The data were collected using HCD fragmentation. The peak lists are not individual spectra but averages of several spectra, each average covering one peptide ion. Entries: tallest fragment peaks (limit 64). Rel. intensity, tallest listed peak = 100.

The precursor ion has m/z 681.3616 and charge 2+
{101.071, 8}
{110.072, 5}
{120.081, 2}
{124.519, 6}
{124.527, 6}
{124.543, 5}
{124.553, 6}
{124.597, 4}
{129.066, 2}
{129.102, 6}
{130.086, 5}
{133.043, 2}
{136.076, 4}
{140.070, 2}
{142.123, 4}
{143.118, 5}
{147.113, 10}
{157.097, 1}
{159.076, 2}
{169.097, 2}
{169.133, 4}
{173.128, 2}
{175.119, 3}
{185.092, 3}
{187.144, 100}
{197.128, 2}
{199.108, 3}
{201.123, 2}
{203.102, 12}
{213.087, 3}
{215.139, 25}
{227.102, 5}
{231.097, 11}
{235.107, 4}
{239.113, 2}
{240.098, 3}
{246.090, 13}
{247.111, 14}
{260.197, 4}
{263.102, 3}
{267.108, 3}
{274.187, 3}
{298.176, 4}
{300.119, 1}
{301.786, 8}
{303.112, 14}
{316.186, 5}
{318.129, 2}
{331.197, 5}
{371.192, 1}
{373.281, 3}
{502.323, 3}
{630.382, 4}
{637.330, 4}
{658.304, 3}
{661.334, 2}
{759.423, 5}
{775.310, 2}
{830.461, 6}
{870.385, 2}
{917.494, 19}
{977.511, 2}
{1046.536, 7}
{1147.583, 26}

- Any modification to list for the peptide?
  No, none.

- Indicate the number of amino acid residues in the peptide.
  12 residues long.

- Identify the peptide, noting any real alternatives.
  1) TITESAEQELIK - 0.99

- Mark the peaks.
  101.07 imm(Q), 129.10 y1-H2O, 130.09 y1-NH3, 147.11 y1, 159.08 int SA, 187.14 a2, 197.13 b2-H2O, 203.10 int TE-CO, 213.09 int TE-H2O, 215.14 b2, 231.10 int TE, 260.20 y2, 298.18 b3-H2O, 300.12 int TES-H2O, 316.19 b3, 318.13 int TES, 371.19 int QEL, 373.28 y3, 502.32 y4, 630.38 y5, 759.42 y6, 830.46 y7, 917.49 y8, 1046.54 y9, 1147.58 y10

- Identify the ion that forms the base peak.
  Identity of m/z 187.144: a2 - the first 2 residues (TI), charge 1+, minus CO.